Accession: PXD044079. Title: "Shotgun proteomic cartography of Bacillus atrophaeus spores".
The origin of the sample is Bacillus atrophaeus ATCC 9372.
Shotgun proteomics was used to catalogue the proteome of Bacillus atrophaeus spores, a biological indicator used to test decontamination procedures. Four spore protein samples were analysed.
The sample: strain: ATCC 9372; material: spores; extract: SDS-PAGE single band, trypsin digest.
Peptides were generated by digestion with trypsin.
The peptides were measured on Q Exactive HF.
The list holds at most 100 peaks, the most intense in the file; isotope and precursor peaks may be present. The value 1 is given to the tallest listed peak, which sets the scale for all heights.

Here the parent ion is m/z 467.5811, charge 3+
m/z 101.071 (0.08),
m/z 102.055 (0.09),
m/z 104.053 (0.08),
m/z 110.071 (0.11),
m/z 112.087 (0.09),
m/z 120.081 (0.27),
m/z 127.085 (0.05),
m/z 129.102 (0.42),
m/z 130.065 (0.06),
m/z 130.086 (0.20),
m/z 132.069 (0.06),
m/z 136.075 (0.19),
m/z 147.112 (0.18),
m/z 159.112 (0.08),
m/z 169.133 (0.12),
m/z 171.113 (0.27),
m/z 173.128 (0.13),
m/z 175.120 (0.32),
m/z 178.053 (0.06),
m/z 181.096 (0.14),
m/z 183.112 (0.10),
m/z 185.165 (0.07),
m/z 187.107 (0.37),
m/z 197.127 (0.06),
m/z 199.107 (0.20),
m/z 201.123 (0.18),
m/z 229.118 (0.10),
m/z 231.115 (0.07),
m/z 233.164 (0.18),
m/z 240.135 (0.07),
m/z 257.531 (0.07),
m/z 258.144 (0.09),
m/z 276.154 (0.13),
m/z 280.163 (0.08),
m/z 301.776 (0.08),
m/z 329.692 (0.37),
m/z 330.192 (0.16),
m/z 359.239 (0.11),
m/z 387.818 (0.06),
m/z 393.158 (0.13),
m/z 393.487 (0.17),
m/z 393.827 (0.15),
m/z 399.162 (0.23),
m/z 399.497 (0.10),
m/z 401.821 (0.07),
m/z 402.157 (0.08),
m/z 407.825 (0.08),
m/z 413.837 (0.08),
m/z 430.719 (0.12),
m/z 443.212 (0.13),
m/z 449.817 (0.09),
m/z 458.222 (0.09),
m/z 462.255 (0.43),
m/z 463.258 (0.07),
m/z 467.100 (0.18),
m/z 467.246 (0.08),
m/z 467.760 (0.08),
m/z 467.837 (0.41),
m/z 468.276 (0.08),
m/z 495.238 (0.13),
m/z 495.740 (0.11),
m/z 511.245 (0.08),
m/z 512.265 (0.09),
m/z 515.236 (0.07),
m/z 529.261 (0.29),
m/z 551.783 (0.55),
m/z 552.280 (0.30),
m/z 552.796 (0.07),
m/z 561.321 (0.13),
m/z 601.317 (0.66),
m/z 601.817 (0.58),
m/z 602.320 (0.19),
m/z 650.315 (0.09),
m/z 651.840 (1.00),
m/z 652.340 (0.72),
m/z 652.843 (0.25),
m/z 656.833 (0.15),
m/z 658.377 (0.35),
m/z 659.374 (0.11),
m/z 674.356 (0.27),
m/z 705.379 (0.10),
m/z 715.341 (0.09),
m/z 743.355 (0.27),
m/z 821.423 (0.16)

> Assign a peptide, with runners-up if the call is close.
DVKDIGDPVSVEK 0.99

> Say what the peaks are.
y4 462.26 | y1-H2O 129.10 | a2 187.11 | y6(2+) 329.69 | y6 658.38 | b7 743.36 | y1-NH3 130.09 | y1 147.11 | y6(2+) M+1 330.19 | y5 561.32 | y2 276.15 | y2-H2O 258.14 | immonium E 102.06 | b4 458.22 | y4 M+1 463.26 | y2-NH3(2+) 130.07

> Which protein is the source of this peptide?
ABC transporter ferrioxamine binding lipoprotein (BATR1942_17840, A0ABM5M2Q3), residues 96 to 108.

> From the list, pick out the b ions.
b4 and b7.